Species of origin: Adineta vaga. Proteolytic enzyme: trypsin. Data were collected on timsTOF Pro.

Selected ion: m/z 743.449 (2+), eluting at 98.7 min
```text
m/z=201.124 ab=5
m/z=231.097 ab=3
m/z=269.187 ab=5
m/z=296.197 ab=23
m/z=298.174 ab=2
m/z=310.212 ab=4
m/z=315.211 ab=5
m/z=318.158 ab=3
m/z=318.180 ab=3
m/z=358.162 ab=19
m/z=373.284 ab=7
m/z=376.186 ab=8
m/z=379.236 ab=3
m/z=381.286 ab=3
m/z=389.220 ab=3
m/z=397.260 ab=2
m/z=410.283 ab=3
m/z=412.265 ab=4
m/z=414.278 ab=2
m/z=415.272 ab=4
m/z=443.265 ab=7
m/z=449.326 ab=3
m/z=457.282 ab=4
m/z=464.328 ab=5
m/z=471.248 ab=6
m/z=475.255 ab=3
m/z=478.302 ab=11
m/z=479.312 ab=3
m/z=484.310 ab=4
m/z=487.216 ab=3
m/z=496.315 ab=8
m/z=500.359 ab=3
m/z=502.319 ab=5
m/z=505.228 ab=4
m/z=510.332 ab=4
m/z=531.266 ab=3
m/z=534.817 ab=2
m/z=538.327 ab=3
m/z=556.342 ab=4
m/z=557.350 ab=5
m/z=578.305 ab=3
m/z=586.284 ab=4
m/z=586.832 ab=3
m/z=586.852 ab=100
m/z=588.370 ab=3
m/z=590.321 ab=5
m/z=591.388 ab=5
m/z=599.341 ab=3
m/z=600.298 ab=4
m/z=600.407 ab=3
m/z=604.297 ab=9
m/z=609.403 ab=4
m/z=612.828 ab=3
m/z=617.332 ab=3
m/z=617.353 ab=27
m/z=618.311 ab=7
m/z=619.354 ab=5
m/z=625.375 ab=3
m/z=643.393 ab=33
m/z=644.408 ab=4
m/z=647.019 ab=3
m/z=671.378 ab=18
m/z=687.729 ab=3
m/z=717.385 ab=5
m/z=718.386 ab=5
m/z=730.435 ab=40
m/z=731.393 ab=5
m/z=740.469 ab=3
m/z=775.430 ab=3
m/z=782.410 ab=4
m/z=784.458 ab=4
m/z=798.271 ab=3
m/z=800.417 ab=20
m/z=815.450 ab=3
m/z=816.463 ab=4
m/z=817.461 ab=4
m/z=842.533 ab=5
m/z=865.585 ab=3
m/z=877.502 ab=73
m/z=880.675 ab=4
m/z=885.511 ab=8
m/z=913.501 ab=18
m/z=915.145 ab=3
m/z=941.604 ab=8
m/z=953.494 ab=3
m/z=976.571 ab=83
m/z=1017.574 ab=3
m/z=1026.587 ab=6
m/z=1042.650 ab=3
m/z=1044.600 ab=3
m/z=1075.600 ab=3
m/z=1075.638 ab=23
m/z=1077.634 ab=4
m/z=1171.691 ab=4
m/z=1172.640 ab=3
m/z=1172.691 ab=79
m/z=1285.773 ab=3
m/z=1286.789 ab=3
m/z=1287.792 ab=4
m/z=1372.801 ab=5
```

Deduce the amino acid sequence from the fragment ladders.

Precursor neutral mass is 1484.883 Da (m/z 743.449, charge state 2+).

y ladder (C-terminus first), start = water + proton (19.018):
y ion 373.284: +354.266 = an unresolved gap
y ion 502.319: +129.035 = E
y ion 617.353: +115.034 = D
y ion 730.435: +113.082 = L/I
y ion 877.502: +147.067 = F
y ion 976.571: +99.069 = V
y ion 1075.638: +99.067 = V
y ion 1172.691: +97.053 = P
y ion 1285.773: +113.082 = L/I
y ion 1372.801: +87.028 = S
Delta mass, final y ion to intact peptide (MH+): 113.09 = L/I

b ladder, starting at 1.007 for a proton, read from the N-terminus:
b2 201.124: +200.117 = tentatively L/I + S, or T + V, order unknown
b ion 510.332: +309.208 = an unresolved gap
b ion 609.403: +99.071 = V

Sequence with mass gaps: LSLPVVFLDE[gap 354.266]. I and L are not distinguished.

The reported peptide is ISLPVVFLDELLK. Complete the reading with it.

LLK weighs 354.263, for the gap of 354.266.
Total: 1484.885 Da calculated, 1484.883 Da from the precursor.

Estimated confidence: 99%
Interpreted peaks: 586.85 (y10(2+)), 976.57 (y8), 1172.69 (y10), 877.50 (y7), 730.44 (y6), 643.39 (y11(2+)), 617.35 (y5), 296.20 (b3-H2O), 1075.64 (y9), 358.16 (LDE internal), 671.38 (PVVFLD internal), 376.19 (FLD internal), 373.28 (y3), 443.27 (PVVF internal), 471.25 (LDEL internal), 502.32 (y4), 591.39 (b6-H2O), 201.12 (b2), 1372.80 (y12), 310.21 (LPV internal), 609.40 (b6), 505.23 (FLDE internal), 510.33 (b5), 484.31 (y4-H2O), 599.34 (y5-H2O), 1285.77 (y11), 475.26 (VFLD internal), 538.33 (y9(2+)), 298.17 (SLP internal)